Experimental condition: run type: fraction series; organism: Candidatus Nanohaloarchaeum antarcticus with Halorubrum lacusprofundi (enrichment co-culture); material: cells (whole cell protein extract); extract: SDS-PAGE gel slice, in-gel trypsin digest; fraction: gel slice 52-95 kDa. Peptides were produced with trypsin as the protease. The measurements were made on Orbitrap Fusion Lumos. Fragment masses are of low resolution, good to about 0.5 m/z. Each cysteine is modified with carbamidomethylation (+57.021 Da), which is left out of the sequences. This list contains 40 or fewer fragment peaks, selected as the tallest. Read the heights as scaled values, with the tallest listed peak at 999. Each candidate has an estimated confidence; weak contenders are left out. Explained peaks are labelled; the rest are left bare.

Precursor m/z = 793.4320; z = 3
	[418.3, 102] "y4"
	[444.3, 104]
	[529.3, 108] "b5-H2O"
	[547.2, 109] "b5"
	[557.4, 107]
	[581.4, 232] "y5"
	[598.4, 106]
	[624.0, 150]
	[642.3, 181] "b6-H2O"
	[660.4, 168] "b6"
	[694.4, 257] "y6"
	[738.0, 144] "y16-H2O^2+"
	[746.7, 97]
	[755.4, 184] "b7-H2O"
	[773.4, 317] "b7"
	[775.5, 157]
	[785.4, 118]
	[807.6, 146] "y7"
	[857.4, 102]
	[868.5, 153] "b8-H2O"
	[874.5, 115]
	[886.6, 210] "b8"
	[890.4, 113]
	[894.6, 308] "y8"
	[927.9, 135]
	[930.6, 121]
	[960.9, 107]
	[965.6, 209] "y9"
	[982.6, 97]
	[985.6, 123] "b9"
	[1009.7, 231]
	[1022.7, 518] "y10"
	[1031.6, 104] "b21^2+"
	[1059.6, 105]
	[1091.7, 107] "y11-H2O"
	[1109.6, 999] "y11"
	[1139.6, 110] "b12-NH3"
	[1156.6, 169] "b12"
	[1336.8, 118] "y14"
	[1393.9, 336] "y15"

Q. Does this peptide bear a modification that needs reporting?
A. No, none.

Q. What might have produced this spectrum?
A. SENTDLIIVGGGISGASLLYTVAK
Posterior probability: 0.99

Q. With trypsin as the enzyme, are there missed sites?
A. Zero.